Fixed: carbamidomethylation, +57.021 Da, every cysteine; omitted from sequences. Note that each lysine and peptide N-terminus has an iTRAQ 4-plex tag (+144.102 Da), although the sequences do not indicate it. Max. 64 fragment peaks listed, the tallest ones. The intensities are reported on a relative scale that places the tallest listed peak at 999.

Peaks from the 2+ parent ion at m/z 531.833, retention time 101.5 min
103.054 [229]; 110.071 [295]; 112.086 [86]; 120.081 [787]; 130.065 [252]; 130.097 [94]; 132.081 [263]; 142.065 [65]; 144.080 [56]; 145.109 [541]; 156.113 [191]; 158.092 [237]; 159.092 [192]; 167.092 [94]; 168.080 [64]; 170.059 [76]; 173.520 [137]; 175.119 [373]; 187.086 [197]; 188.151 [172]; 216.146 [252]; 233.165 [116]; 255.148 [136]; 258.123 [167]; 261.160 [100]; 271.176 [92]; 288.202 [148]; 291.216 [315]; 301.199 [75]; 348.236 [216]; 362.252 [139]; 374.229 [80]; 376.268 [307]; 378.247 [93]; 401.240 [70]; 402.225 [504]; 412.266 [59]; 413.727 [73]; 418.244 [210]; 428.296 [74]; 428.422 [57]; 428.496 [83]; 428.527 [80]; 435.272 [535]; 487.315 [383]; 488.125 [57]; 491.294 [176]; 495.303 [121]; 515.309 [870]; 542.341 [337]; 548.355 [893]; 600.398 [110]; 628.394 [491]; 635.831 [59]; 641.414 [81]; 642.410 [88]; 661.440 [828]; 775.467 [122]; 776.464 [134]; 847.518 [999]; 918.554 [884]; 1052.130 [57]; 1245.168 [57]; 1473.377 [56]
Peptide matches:
1) AWLLFLR: high, 99%
Mods: only the fixed ones | Bond coverage: 6 of 6 | Source protein: Platelet glycoprotein Ib alpha chain (GP1BA, P07359) | Observed mass: 1061.651 Da
Identified fragments:
103.054 [229] = none; 110.071 [295] = none; 112.086 [86] = immonium R-NH3; 120.081 [787] = immonium F; 130.065 [252] = none; 130.097 [94] = none; 132.081 [263] = none; 142.065 [65] = none; 144.080 [56] = none; 145.109 [541] = intact tag; 156.113 [191] = none; 158.092 [237] = y1-NH3; 159.092 [192] = immonium W; 167.092 [94] = none; 168.080 [64] = none; 170.059 [76] = none; 173.520 [137] = none; 175.119 [373] = y1; 187.086 [197] = none; 188.151 [172] = a1; 216.146 [252] = b1; 233.165 [116] = LF-CO internal; 255.148 [136] = none; 258.123 [167] = none; 261.160 [100] = LF internal; 271.176 [92] = y2-NH3; 288.202 [148] = y2; 291.216 [315] = none; 301.199 [75] = none; 348.236 [216] = none; 362.252 [139] = none; 374.229 [80] = a2; 376.268 [307] = none; 378.247 [93] = none; 401.240 [70] = none; 402.225 [504] = b2; 412.266 [59] = none; 413.727 [73] = none; 418.244 [210] = y3-NH3; 428.296 [74] = none; 428.422 [57] = none; 428.496 [83] = none; 428.527 [80] = none; 435.272 [535] = y3; 487.315 [383] = a3; 488.125 [57] = none; 491.294 [176] = none; 495.303 [121] = none; 515.309 [870] = b3; 542.341 [337] = none; 548.355 [893] = y4; 600.398 [110] = a4; 628.394 [491] = b4; 635.831 [59] = none; 641.414 [81] = none; 642.410 [88] = none; 661.440 [828] = y5; 775.467 [122] = b5; 776.464 [134] = none; 847.518 [999] = y6; 918.554 [884] = none; 1052.130 [57] = none; 1245.168 [57] = none; 1473.377 [56] = none

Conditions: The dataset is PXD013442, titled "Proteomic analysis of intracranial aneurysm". The specimen is from Homo sapiens. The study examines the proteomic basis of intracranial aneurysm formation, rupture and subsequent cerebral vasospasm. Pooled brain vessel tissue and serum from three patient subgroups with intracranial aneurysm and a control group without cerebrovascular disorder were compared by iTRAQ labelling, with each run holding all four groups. Sample details: material: brain vessel tissue; groups in itraq mix: control and three intracranial aneurysm subgroups (pooled). Proteolysis was carried out with trypsin. Instrument = LTQ Orbitrap; fragmentation = HCD.